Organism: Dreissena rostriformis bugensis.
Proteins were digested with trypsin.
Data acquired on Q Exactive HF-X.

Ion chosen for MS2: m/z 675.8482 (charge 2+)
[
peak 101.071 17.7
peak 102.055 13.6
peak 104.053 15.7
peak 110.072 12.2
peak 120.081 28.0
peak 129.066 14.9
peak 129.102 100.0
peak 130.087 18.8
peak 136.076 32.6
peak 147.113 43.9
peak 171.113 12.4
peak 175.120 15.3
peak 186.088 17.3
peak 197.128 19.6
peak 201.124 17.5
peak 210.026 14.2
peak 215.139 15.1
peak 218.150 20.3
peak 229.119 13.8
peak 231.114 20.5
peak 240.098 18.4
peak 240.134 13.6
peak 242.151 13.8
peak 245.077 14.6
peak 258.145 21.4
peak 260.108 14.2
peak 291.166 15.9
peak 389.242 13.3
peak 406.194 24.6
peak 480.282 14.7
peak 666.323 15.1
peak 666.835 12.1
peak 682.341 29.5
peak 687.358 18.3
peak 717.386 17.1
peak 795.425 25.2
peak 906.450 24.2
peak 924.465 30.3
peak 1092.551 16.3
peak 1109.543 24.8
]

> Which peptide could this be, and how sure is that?
AGLGQELSDYVAK
Match confidence: 0.99

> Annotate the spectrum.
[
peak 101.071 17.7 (a2)
peak 102.055 13.6 (immonium E)
peak 104.053 15.7 (n/a)
peak 110.072 12.2 (n/a)
peak 120.081 28.0 (n/a)
peak 129.066 14.9 (b2)
peak 129.102 100.0 (y1-H2O)
peak 130.087 18.8 (y1-NH3)
peak 136.076 32.6 (immonium Y)
peak 147.113 43.9 (y1)
peak 171.113 12.4 (internal GL)
peak 175.120 15.3 (n/a)
peak 186.088 17.3 (internal GQ)
peak 197.128 19.6 (n/a)
peak 201.124 17.5 (y2-NH3)
peak 210.026 14.2 (n/a)
peak 215.139 15.1 (n/a)
peak 218.150 20.3 (y2)
peak 229.119 13.8 (n/a)
peak 231.114 20.5 (n/a)
peak 240.098 18.4 (n/a)
peak 240.134 13.6 (n/a)
peak 242.151 13.8 (b3)
peak 245.077 14.6 (n/a)
peak 258.145 21.4 (n/a)
peak 260.108 14.2 (n/a)
peak 291.166 15.9 (n/a)
peak 389.242 13.3 (n/a)
peak 406.194 24.6 (n/a)
peak 480.282 14.7 (y4)
peak 666.323 15.1 (n/a)
peak 666.835 12.1 (n/a)
peak 682.341 29.5 (y6)
peak 687.358 18.3 (n/a)
peak 717.386 17.1 (n/a)
peak 795.425 25.2 (y7)
peak 906.450 24.2 (y8-H2O)
peak 924.465 30.3 (y8)
peak 1092.551 16.3 (n/a)
peak 1109.543 24.8 (y10)
]

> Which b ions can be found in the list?
b2 and b3.

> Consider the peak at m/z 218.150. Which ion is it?
m/z 218.150 = y2; the last 2 residues (AK), charge 1+.

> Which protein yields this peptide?
Glycosyltransferase 2-like domain-containing protein (DPMN_086247, A0A9D3YGH6, Dreissena polymorpha), residues 168 to 180.

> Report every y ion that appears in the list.
y1, y2, y4, y6, y7, y8 and y10.